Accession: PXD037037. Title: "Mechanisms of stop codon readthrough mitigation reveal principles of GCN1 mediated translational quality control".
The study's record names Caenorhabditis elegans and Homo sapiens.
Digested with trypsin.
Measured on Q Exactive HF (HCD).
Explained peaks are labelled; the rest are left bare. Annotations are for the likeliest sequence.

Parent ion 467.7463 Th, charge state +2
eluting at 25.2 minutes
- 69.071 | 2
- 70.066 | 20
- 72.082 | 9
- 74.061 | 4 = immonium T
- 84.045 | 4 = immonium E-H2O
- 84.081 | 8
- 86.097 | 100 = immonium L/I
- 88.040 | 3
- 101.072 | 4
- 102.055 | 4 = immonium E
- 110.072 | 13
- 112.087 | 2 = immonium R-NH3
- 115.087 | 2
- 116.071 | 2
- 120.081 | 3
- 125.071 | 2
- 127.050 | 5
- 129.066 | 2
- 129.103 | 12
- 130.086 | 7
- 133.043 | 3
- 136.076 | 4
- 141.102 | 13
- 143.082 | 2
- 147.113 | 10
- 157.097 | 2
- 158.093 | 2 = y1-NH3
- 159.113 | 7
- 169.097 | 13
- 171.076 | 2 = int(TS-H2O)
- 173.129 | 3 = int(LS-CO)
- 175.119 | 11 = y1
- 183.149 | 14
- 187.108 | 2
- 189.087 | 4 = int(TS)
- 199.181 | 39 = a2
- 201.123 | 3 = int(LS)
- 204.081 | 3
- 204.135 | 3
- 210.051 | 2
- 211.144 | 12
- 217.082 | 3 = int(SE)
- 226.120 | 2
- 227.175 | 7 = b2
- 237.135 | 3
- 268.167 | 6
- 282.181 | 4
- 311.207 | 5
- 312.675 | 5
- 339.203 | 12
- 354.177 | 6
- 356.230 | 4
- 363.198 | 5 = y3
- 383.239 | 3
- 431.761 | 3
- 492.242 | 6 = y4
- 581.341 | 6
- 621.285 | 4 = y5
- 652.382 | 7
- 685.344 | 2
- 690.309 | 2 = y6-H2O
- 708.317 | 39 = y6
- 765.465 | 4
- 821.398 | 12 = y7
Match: ILSEETSR
Certainty: confident
Formula: C38H67N11O16
Theoretical neutral mass: 933.4767 Da
Matched intensity: 50%
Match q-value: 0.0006
Protein match: Putative syntaxin-3 (syx-3, Q20024)
Position in protein: 109-116
Measured neutral mass: 933.478 Da
Residues the ladder does not order: T6-S7